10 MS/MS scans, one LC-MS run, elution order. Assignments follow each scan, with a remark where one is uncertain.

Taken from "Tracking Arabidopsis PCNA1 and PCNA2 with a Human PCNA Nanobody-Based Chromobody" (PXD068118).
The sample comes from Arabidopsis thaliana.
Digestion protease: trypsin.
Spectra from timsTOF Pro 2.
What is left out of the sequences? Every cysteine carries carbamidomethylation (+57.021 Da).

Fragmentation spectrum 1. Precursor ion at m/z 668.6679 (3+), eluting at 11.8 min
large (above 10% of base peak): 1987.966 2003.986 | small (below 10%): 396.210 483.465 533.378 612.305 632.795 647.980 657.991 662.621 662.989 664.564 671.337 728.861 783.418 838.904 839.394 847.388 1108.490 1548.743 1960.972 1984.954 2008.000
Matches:
1) RLGRQGN(deam)LSSSGNQEGSQK (confidence 0.60)
2) RLGRQ(deam)GNLSSSGNQEGSQK (confidence 0.25)
3) something unlisted (confidence 0.15)
Observed mass: 2002.982 Da
Matched peaks (best match): y8 = 847.388; y11 = 1108.490; y16++ = 839.394; b7 = 783.418; b14++ = 728.861; parent-NH3+++ = 662.989; parent = 2003.986

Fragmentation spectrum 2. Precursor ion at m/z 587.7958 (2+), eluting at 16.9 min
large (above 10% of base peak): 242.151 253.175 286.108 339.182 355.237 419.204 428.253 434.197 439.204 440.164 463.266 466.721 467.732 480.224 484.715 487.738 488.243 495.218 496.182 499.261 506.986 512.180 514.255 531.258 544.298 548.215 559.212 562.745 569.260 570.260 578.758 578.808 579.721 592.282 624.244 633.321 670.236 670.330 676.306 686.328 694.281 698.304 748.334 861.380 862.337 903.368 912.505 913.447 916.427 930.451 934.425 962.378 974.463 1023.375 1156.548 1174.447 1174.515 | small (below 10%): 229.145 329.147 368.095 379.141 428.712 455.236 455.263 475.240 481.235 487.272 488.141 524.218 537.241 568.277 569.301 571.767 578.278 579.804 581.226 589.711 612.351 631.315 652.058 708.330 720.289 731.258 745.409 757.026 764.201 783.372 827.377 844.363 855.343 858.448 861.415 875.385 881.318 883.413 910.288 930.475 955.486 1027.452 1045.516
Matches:
1) LSLNANQN(deam)GSR (confidence 0.90)
Molecular formula: C46H79N17O19
Observed mass: 1173.577 Da
Stretches of unproven order: N6-Q7, N8-G9, S10-R11
Matched peaks: y4 = 434.197; y6 = 676.306; y8 = 861.380; y9 = 974.463; y9++ = 487.738; y10++ = 531.258; b4 = 428.253; b9 = 913.447; y8-NH3 = 844.363

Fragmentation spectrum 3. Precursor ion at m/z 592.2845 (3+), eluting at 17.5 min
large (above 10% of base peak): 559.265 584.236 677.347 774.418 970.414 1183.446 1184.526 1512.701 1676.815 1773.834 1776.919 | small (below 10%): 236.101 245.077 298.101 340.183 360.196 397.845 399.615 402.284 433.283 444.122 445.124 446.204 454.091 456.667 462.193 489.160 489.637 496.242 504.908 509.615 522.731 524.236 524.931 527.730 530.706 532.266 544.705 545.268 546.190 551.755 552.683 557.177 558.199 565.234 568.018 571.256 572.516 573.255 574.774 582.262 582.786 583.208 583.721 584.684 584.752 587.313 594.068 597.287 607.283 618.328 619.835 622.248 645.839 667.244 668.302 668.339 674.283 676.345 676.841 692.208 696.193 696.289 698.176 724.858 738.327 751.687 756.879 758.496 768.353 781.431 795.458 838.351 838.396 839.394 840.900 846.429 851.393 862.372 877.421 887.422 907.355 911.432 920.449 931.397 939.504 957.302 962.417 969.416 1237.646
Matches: unidentified
Observed mass: 1773.832 Da

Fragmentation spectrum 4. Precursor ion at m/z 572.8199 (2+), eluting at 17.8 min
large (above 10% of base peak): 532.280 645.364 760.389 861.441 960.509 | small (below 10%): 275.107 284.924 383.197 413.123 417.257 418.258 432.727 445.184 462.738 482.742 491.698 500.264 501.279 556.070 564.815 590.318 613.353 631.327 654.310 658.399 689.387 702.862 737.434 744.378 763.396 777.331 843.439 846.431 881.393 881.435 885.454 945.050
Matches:
1) AIVTDLN(deam)NKR (confidence 0.90)
Molecular formula: C48H85N15O17
Observed mass: 1143.625 Da
Stretches of unproven order: A1-I2, N8-R10
Matched peaks: y3 = 417.257; y4 = 532.280; y5 = 645.364; y6 = 760.389; y7 = 861.441; y8 = 960.509; b5 = 500.264; b6 = 613.353; y7-H2O = 843.439

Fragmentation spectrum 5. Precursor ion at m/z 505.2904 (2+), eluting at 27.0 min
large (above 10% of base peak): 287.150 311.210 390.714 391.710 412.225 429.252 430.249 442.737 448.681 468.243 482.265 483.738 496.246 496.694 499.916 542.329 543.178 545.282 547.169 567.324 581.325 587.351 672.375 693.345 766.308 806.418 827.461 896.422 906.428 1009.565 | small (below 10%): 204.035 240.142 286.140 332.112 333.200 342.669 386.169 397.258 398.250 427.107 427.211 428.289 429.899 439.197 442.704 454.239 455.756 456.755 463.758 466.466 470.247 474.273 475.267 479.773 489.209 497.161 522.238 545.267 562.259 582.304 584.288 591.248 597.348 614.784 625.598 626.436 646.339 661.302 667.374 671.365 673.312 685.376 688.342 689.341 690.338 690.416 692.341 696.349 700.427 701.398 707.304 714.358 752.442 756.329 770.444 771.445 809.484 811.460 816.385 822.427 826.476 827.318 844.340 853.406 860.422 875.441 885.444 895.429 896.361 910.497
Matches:
1) (+26)-VGGVEIPANK (confidence 0.25)
2) something unlisted (confidence 0.75)
Observed mass: 1008.566 Da
Matched peaks: y4 = 429.252; y5 = 542.329; y6 = 671.365; y7 = 770.444; y8 = 827.461; y9++ = 442.737; b5 = 468.243; b6 = 581.325; y4-NH3 = 412.225; y7-H2O = 752.442; parent = 1009.565

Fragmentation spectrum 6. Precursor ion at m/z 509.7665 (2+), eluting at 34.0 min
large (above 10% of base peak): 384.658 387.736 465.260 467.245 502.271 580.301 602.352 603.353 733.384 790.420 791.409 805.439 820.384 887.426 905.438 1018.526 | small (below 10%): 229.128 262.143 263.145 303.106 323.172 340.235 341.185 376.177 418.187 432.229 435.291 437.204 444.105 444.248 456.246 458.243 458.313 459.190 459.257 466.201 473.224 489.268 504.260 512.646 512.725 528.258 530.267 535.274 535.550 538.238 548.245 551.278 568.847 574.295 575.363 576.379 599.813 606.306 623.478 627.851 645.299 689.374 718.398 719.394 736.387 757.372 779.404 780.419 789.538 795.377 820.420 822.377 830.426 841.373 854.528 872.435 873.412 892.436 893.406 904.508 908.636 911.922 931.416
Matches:
1) LN(deam)GMLLNDK (confidence 0.99)
Molecular formula: C43H75N11O15S
Observed mass: 1017.518 Da
Stretches of unproven order: none
Matched peaks: y2 = 262.143; y3 = 376.177; y4 = 489.268; y5 = 602.352; y6 = 733.384; y7 = 790.420; y8 = 905.438; b5 = 530.267; b8 = 872.435; y8-H2O = 887.426; a5 = 502.271; parent = 1018.526; LLND internal = 456.246

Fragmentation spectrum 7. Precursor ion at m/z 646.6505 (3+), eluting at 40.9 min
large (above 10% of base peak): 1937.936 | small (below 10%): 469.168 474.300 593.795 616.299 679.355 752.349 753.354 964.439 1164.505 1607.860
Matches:
1) DSEHLGIPDAEYHSIVR (confidence 0.90)
Molecular formula: C84H128N24O29
Observed mass: 1936.930 Da
Stretches of unproven order: D1-H4, L5-I7, P8-D9, A10-E11, Y12-H13, S14-R17
Matched peaks: y4 = 474.300; y10++ = 593.795; b4 = 469.168; b7 = 752.349; b9 = 964.439; b11 = 1164.505; parent = 1937.936

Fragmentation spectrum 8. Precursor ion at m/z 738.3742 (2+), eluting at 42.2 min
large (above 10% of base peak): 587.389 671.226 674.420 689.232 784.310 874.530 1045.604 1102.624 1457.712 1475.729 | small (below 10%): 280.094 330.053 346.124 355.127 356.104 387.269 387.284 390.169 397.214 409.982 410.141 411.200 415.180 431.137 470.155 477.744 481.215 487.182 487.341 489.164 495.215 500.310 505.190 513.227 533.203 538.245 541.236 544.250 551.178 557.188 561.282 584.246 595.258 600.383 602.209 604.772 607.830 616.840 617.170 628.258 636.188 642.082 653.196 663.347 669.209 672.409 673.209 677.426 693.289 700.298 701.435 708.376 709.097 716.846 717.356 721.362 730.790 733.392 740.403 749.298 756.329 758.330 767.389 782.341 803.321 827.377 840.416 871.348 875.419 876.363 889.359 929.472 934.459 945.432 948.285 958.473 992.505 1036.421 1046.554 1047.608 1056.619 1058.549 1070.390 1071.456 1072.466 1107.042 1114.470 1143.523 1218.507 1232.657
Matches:
1) N(deam)EEGGNSISTVVLR (confidence 0.98)
Molecular formula: C60H102N18O25
Observed mass: 1474.734 Da
Stretches of unproven order: N1-E3, G5-N6, T10-V11, V12-R14
Matched peaks: y3 = 387.269; y5 = 587.389; y6 = 674.420; y8 = 874.530; y10 = 1045.604; y11 = 1102.624; b4 = 431.137; b6 = 602.209; b7 = 689.232; b9 = 889.359; y12-NH3++ = 607.830; b3-H2O = 356.104; b5-H2O = 470.155; b7-H2O = 671.226; b8-H2O = 784.310; b9-H2O = 871.348; b11-H2O = 1071.456; a3 = 346.124; parent = 1475.729

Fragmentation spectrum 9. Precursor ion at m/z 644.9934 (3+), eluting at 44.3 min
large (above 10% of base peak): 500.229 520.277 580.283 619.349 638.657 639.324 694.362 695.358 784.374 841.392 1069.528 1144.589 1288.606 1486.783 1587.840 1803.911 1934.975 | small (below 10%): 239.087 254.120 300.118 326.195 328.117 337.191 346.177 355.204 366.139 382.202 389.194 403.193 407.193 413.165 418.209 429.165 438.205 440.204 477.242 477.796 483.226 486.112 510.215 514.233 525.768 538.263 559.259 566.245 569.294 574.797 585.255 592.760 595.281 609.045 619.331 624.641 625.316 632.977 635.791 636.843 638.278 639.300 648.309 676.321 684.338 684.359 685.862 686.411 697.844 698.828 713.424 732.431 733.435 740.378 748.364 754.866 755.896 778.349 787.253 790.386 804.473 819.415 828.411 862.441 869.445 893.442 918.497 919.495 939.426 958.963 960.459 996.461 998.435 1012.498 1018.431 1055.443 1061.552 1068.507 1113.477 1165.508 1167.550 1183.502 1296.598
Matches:
1) QN(deam)TTVDKPEDAIVIEMK as its M+1 isotope (confidence 0.80)
2) Q(deam)N(deam)TTVDKPEDAIVIEMK (confidence 0.10)
Observed mass: 1931.958 Da (M+1 peak)
Matched peaks (best match): y3 = 407.193; y4 = 520.277; y5 = 619.349; y6 = 732.431; y8 = 918.497; y10 = 1144.589; y11++ = 636.843; y12++ = 694.362; y13 = 1486.783; y14 = 1587.840; y16 = 1803.911; b16++ = 893.442; b3-NH3 = 328.117; b4-NH3 = 429.165; b9-H2O = 996.461; b11-NH3 = 1183.502; b12-NH3 = 1296.598; b12-H2O++ = 648.309; b13-H2O++ = 697.844; b14-NH3++ = 754.866; b15-NH3++ = 819.415; parent-H2O+++ = 638.657; PEDA internal = 413.165; PEDAIV internal = 625.316; y6 isotope = 733.435; y8 isotope = 919.495

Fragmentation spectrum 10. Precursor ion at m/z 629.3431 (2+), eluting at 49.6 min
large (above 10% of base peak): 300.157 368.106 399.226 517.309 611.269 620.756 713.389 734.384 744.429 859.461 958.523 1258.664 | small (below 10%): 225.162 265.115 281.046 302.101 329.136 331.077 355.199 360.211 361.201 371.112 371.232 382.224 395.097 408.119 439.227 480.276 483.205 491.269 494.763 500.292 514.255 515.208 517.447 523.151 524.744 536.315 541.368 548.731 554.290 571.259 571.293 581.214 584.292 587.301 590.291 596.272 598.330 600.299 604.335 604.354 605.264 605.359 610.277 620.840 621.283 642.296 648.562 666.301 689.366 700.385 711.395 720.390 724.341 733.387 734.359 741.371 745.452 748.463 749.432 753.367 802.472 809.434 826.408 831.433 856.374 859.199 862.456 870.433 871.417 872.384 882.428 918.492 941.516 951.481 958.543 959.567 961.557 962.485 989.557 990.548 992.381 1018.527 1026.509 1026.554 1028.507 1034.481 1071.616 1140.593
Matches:
1) ADLVN(deam)NLGTIAR (confidence 0.70)
2) something unlisted (confidence 0.30)
Observed mass: 1256.672 Da
Matched peaks: y5 = 517.309; y7 = 744.429; y8 = 859.461; y9 = 958.523; y10 = 1071.616; y10++ = 536.315; b3 = 300.157; b4 = 399.226; b5 = 514.255; b7 = 741.371; y5-NH3 = 500.292; y9-NH3 = 941.516; b6-H2O = 610.277; b6-NH3 = 611.269; b7-NH3 = 724.341; b9-NH3 = 882.428; a4 = 371.232; parent-NH3++ = 620.840